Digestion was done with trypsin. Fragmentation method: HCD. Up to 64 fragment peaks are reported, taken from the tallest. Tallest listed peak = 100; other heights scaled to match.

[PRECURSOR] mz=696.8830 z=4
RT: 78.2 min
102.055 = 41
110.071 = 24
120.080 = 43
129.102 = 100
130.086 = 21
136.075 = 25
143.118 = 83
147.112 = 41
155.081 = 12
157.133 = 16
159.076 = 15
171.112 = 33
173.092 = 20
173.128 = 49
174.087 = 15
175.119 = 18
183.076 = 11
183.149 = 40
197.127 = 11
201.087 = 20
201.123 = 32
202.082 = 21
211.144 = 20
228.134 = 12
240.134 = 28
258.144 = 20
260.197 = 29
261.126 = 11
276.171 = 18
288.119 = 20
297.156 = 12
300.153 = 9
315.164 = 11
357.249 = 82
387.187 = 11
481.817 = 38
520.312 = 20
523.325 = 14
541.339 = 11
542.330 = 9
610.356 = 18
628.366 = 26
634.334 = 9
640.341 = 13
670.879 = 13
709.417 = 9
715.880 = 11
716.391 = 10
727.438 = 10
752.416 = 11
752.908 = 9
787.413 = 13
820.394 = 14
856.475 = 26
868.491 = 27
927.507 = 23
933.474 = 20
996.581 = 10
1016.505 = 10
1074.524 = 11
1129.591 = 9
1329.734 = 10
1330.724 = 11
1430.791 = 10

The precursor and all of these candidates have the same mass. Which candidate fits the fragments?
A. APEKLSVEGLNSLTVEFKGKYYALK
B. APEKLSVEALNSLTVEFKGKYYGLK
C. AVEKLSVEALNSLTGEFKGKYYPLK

C; AVEKLSVEALNSLTGEFKGKYYPLK. Totals of matched b and y ions: 2 for A, 2 for B and 16 for C.

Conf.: firm
Peak identities: 147.112: y1 +K | 260.197: y2 +L | 357.249: y3 +P | 520.312: y4 +Y | 868.491: y7 +GKY | 996.581: y8 +K | 1329.734: y11 +GEF | 1430.791: y12 +T | 715.880: y12^2 | 171.112: b2 +AV | 300.153: b3 +E | 541.339: b5 +KL | 628.366: b6 +S | 727.438: b7 +V | 856.475: b8 +E | 927.507: b9 +A | 129.102: y1-H2O | 130.086: y1-NH3 | 523.325: b5-H2O | 610.356: b6-H2O | 709.417: b7-H2O | 143.118: a2 | 159.076: internal-TG | 173.092: internal-EA-CO | 173.128: internal-LS-CO | 174.087: internal-NS-CO | 183.076: internal-EA-H2O | 183.149: internal-PL-CO | 201.087: internal-EA | 201.123: internal-LS | 202.082: internal-NS | 211.144: internal-PL | 228.134: internal-LN | 240.134: internal-EK-H2O | 258.144: internal-EK | 276.171: internal-FK | 288.119: internal-TGE | 297.156: internal-LNS-H2O | 315.164: internal-LNS | 387.187: internal-SVEA | 102.055: imm E | 120.080: imm F | 136.075: imm Y